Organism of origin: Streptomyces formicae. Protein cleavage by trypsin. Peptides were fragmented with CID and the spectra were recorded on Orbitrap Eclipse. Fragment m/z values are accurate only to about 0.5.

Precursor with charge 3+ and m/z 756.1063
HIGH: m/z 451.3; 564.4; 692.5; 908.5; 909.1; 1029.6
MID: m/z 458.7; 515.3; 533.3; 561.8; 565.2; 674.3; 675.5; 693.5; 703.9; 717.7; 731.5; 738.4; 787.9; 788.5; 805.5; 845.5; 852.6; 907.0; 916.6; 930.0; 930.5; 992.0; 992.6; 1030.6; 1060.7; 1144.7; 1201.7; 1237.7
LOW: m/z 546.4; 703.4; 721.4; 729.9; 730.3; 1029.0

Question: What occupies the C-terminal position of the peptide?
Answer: Lysine, K.

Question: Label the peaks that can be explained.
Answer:
  451.3 y1
  908.5 b14^2+
  692.5 y3
  564.4 y2
  1029.6 b7
  787.9 b12^2+
  731.5 b11^2+
  1144.7 b8
  1201.7 b9
  515.3 b7^2+
  916.6 b6
  561.8 y7^2+
  565.2 y2 iso1
  1030.6 b7 iso1
  805.5 y4
  693.5 y3 iso1
  845.5 b5
  1237.7 y8
  546.4 y2-H2O

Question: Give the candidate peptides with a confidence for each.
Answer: [TMTpro]-ANNLQAIDGPYLQIK[TMTpro]
How sure: confident

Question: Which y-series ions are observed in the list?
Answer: y1, y2, y3, y4, y7 and y8.

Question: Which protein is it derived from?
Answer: L-malyl-CoA/beta-methylmalyl-CoA lyase, actinobacterial type (KY5_6785c, A0A291QK24), residues 203 to 217.

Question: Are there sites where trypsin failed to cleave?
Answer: There are none.

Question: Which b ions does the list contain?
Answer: b5, b6, b7, b8, b9, b11, b12 and b14.